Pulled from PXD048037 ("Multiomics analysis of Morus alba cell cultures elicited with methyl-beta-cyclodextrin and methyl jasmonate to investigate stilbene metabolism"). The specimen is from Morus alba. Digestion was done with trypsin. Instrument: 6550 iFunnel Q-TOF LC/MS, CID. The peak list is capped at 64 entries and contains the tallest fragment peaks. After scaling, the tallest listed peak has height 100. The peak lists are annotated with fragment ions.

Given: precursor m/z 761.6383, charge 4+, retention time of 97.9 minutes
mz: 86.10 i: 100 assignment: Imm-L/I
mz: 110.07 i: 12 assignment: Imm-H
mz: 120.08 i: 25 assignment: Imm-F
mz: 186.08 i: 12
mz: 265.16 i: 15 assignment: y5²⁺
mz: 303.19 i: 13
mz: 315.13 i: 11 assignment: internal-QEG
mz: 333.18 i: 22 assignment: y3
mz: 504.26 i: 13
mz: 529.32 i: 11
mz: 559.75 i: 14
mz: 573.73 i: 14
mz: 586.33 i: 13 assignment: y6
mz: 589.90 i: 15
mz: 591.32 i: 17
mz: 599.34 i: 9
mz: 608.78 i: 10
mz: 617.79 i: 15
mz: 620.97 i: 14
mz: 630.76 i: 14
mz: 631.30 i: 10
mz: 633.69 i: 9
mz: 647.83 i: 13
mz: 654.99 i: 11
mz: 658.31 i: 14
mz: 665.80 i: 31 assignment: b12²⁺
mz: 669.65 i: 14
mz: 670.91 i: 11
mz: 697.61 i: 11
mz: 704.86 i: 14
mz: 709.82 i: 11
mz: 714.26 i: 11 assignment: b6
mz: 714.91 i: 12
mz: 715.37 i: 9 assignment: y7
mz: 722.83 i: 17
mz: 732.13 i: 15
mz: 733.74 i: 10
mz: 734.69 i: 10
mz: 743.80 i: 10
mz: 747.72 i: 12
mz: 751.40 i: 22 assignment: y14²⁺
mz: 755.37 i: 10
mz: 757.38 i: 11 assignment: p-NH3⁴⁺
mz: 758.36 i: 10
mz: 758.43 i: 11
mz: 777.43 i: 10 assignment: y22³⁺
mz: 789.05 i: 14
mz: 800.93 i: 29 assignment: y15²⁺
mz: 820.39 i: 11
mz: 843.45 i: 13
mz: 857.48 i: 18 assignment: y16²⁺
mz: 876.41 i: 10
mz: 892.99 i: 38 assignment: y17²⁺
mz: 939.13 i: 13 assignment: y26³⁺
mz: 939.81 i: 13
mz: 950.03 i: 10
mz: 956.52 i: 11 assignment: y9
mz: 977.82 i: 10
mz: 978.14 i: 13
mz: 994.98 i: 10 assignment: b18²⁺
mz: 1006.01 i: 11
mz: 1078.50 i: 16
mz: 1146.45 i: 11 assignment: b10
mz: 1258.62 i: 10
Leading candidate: IDMGC(+57.02)HIDGFIAIVAHTHVLQEGPVTGR
Confidence in the match: high
Mods: carbamidomethylation on C5; Formula: C133H211N39O39S2; Monoisotopic mass: 3042.5168 Da; Error: +2.4 ppm; Source protein: ERBB-3 BINDING PROTEIN 1 (L484_012024, W9R290); Neutral mass: 3042.524 Da